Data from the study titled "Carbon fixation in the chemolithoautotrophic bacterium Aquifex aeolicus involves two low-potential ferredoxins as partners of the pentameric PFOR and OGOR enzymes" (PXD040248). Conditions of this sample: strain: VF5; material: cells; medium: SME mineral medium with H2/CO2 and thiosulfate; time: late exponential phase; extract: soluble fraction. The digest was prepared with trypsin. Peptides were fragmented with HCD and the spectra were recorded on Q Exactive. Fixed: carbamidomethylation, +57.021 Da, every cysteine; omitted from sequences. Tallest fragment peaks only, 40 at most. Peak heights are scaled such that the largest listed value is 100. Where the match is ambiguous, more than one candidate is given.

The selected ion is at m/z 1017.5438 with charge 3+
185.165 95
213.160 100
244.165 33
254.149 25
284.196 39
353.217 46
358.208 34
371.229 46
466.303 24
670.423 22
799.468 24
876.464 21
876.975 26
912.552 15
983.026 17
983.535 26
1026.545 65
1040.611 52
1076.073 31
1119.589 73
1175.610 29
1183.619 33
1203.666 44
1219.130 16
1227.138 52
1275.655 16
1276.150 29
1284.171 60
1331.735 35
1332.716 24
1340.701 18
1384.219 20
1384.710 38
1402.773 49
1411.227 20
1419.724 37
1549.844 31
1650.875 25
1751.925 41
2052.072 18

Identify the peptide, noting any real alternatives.
VIASLNSQSVSNVTTFAQYGALEALKNPK (very high, 99%)

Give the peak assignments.
b2 213.160, a2 185.165, y21^2 1119.589, y19^2 1026.545, y24^2 1284.171, y23^2 1227.138, y10 1040.611, y13 1402.773, b4 371.229, b4-H2O 353.217, y11 1203.666, y16 1751.925, b3 284.196, y26^2+i 1384.710, y27^2 1419.724, y12 1331.735, y3 358.208, y2 244.165, y22^2 1183.619, y20^2 1076.073, y14 1549.844, y24-NH3^2+i 1276.150, y18^2+i 983.535, y15 1650.875, b5-H2O 466.303, y7 799.468, y6 670.423, y16^2 876.464, y27-NH3^2 1411.227, y26^2 1384.219, y25^2 1340.701, y19 2052.072, y18^2 983.026, y24-NH3^2 1275.655, y8 912.552

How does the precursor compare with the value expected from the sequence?
Calculated m/z 1017.5434 implies an error of +0.4 ppm.